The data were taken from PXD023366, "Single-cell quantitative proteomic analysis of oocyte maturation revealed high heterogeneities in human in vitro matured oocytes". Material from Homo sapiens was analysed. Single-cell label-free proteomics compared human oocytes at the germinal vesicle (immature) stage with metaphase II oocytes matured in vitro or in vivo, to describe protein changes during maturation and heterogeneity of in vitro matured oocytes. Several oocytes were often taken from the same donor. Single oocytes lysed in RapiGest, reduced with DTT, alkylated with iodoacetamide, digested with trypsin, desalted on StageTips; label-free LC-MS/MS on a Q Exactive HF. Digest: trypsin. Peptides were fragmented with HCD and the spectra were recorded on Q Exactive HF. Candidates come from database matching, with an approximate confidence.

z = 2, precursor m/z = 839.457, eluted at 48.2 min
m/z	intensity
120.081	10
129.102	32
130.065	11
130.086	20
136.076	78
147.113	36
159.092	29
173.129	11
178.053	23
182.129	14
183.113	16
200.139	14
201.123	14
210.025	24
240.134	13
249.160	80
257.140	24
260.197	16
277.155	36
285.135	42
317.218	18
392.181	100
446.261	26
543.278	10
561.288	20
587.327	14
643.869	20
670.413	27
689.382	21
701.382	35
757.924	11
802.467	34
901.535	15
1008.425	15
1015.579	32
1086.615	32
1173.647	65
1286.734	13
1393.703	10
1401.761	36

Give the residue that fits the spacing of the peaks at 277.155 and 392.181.
The gap equals 115.026 and corresponds to aspartate (D), which has a residue mass of 115.027.

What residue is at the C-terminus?
Lysine, K.

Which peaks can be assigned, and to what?
147.113 = y1; 260.197 = y2; 317.218 = y3; 446.261 = y4; 561.288 = y5; 689.382 = y6; 802.467 = y7; 901.535 = y8; 1015.579 = y9; 1086.615 = y10; 1173.647 = y11; 587.327 = y11^2; 1286.734 = y12; 643.869 = y12^2; 1401.761 = y13; 701.382 = y13^2; 757.924 = y14^2; 277.155 = b2; 392.181 = b3; 129.102 = y1-H2O; 130.086 = y1-NH3; 543.278 = y5-H2O; 249.160 = a2; 173.129 = internal LS-CO; 183.113 = internal LS-H2O; 201.123 = internal LS; 136.076 = immonium Y

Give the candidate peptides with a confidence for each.
YLDLSANVLKDEGLK, probability 99%

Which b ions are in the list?
b2 and b3.